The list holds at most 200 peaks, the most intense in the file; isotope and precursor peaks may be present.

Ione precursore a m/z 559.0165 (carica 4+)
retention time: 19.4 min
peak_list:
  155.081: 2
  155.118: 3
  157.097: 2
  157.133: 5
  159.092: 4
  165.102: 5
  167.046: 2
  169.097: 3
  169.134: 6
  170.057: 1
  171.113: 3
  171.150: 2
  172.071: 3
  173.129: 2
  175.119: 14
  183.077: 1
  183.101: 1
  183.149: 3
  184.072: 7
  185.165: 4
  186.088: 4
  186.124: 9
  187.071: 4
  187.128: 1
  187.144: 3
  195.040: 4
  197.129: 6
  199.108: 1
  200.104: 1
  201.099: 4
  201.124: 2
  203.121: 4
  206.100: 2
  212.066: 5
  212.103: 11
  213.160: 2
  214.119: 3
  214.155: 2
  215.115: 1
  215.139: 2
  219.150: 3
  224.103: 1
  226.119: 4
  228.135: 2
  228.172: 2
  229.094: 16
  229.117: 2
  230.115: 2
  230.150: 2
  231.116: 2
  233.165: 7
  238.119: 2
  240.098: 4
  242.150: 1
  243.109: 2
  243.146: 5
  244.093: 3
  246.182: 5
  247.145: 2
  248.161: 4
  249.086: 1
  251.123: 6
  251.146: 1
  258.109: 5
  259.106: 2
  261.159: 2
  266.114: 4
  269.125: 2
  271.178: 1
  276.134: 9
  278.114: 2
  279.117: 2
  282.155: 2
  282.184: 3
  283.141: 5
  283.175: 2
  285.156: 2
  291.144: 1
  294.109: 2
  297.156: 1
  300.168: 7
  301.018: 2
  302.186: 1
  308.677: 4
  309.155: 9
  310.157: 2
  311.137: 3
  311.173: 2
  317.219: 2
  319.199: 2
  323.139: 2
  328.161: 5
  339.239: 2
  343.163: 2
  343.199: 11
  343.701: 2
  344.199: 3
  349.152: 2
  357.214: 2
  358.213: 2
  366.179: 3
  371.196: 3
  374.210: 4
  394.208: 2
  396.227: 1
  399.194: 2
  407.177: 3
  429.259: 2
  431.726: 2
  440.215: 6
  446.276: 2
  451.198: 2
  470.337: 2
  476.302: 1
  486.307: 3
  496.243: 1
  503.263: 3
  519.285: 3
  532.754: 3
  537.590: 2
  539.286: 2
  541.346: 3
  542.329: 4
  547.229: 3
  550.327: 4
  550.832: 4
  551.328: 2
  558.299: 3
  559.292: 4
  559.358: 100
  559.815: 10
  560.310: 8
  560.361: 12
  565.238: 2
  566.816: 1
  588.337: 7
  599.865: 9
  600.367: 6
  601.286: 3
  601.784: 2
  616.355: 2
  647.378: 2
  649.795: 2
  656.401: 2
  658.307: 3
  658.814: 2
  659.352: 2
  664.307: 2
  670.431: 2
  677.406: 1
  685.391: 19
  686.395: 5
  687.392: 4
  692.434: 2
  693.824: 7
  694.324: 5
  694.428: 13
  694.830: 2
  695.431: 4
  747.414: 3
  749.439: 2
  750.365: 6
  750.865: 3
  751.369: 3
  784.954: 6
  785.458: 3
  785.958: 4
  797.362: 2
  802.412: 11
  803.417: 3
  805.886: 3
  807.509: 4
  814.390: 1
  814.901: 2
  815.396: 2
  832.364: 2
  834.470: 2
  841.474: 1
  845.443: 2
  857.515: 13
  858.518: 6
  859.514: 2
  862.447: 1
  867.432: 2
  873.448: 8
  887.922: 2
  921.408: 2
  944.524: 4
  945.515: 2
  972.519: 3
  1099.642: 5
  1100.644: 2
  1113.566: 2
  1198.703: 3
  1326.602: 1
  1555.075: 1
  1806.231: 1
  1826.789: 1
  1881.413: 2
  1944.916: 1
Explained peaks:
- b2, 229.094
- y1, 175.119
- y12(2+), 693.824
- a3, 300.168
- y13(2+), 750.365
- y12(2+) M+1, 694.324
- b2-NH3, 212.066
- b3, 328.161
- y6(2+), 374.210
- a2, 201.099
- y6, 747.414
- b3-NH3, 311.137
- y14-NH3(2+), 805.886
- y10(2+), 601.286
- y11(2+), 658.307
- y9(2+), 532.754
- y13(2+) M+1, 750.865
- y13(2+) M+2, 751.369
- y12(2+) M+2, 694.830
- y10(2+) M+1, 601.784
- y7(2+), 431.726
- y11-NH3(2+), 649.795
- y15(2+), 887.922
- y11(2+) M+1, 658.814
- y7, 862.447
- y14(2+), 814.390
Interpretation: NNVMFQIANHSDDSTVRER [0.99]
Elemental formula: C91H145N31O33S
Mass error: +1.2 ppm
Backbone bonds with an ion: 12 of 18
Measured neutral mass: 2232.037 Da
Order not fixed by the main ion series: S11-D12, S14-E18

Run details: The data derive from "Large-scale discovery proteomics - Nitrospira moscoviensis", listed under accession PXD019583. The origin of the sample is Nitrospira moscoviensis. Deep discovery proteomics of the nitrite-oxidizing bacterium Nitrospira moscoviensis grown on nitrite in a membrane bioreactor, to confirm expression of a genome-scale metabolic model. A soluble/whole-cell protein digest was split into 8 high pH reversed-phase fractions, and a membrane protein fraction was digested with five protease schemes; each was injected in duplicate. The protein sample was treated with trypsin for digestion. Source instrument: Q Exactive.